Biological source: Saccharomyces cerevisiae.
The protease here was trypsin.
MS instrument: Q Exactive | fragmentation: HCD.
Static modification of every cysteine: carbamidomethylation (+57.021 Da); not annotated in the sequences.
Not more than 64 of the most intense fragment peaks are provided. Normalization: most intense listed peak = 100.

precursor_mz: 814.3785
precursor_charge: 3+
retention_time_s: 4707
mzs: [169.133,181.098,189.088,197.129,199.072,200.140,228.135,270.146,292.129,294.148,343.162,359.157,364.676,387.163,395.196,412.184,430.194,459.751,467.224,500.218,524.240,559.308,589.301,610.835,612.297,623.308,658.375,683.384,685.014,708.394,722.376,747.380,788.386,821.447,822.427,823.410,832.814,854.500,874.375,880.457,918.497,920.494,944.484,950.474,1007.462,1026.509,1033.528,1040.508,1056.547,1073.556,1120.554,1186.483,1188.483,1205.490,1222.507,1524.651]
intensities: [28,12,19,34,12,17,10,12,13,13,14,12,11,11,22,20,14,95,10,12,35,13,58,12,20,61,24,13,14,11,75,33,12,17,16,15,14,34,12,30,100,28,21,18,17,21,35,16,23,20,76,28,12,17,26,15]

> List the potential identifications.
STTSASLENDSEVSDPVVVETM[+15.9949]K
How sure: 0.99
Also possible: none found

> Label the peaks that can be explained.
internal-PV-CO 169.133; b2 189.088; internal-PV 197.129; y2 294.148; b4-H2O 359.157; y3 395.196; b5-H2O 430.194; y8^2+ 459.751; y4 524.240; y5-CH4SO 559.308; y5 623.308; y6-CH4SO 658.375; y6 722.376; y7 821.447; y8-CH4SO 854.500; b9-NH3 874.375; y8 918.497; y9 1033.528; y10 1120.554; b12-NH3 1205.490; b12 1222.507